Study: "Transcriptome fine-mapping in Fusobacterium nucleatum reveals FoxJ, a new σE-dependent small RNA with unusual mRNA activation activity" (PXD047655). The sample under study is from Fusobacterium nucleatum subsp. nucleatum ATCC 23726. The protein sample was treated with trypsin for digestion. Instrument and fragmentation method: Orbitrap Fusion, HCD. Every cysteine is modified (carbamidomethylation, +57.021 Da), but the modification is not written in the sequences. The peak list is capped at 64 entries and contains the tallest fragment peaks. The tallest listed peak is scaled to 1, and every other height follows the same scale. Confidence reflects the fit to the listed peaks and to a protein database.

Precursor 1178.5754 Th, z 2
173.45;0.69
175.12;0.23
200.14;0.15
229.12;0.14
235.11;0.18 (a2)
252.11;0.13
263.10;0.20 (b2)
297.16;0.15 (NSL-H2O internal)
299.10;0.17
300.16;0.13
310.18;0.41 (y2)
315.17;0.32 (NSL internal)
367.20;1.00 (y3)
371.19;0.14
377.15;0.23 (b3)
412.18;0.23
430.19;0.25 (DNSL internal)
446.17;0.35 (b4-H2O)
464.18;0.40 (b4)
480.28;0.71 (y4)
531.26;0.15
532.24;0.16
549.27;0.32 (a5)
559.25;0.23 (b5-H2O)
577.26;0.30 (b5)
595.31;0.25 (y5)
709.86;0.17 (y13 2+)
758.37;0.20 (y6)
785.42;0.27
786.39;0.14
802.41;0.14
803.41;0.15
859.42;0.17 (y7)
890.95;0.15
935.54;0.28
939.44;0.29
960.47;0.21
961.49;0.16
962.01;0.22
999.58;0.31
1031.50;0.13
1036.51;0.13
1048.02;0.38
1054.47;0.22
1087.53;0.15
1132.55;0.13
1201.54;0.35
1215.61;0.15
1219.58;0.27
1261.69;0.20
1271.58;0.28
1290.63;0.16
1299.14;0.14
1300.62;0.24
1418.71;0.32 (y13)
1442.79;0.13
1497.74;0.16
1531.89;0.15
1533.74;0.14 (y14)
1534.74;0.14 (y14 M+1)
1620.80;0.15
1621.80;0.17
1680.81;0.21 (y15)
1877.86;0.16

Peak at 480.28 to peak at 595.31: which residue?
Between the peaks lies a gap of 115.03, matching aspartate (D), for which the residue mass is 115.03.

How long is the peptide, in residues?
It contains 21 residues.

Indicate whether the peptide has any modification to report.
Negative.

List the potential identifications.
FDNSLVFDGKSTVSTYDIGYK, 0.98

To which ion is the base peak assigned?
The peak at m/z 367.20 is the ion y3, which here means the last 3 residues (GYK), charge 1+.

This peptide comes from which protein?
Uncharacterized protein (CJ209_04835, A0A2N6TKY3), residues 705 to 725.